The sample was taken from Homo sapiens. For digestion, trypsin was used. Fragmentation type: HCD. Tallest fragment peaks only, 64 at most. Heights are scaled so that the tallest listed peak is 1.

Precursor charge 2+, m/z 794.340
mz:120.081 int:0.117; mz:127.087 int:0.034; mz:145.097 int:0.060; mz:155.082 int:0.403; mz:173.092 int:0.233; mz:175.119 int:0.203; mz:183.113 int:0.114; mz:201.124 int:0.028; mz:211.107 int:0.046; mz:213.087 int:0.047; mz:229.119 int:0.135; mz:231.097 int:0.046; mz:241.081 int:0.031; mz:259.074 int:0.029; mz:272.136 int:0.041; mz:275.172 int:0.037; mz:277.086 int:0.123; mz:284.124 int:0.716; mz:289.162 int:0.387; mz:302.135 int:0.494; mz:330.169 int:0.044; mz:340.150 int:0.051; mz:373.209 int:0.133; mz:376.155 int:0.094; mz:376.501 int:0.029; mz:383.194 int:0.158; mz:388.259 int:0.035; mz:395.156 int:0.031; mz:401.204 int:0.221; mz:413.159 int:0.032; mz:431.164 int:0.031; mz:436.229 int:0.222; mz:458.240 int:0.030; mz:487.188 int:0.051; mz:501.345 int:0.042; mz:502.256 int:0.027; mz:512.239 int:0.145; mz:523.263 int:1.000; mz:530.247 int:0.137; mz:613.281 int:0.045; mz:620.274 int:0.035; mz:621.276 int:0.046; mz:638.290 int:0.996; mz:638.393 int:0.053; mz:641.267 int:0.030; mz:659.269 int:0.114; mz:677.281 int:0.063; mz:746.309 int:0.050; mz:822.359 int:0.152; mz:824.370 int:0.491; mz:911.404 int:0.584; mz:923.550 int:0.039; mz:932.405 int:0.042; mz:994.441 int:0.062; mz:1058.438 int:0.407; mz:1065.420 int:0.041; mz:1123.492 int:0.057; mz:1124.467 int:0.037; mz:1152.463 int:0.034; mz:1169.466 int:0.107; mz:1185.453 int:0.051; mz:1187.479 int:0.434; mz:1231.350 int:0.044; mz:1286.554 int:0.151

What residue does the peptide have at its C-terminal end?
R, arginine.

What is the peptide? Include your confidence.
1. ATEVEM[Oxidation]SWDSFNR (confidence 99%)

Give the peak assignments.
175.12 = y1, 289.16 = y2, 436.23 = y3, 523.26 = y4, 638.29 = y5, 824.37 = y6, 911.40 = y7, 1058.44 = y8, 1187.48 = y9, 1286.55 = y10, 173.09 = b2, 302.14 = b3, 401.20 = b4, 530.25 = b5, 677.28 = b6, 1065.42 = b9, 1152.46 = b10, 272.14 = y2-NH3, 620.27 = y5-H2O, 994.44 = y8-CH4SO, 1169.47 = y9-H2O, 155.08 = b2-H2O, 284.12 = b3-H2O, 383.19 = b4-H2O, 512.24 = b5-H2O, 613.28 = b6-CH4SO, 659.27 = b6-H2O, 746.31 = b7-H2O, 145.10 = a2, 373.21 = a4, 201.12 = internal EV-CO, 211.11 = internal EV-H2O, 213.09 = internal TE-H2O, 229.12 = internal EV, 231.10 = internal TE, 259.07 = internal EM[Oxidation]-H2O, 277.09 = internal EM[Oxidation], 330.17 = internal TEV, 376.16 = internal VEM[Oxidation], 120.08 = imm F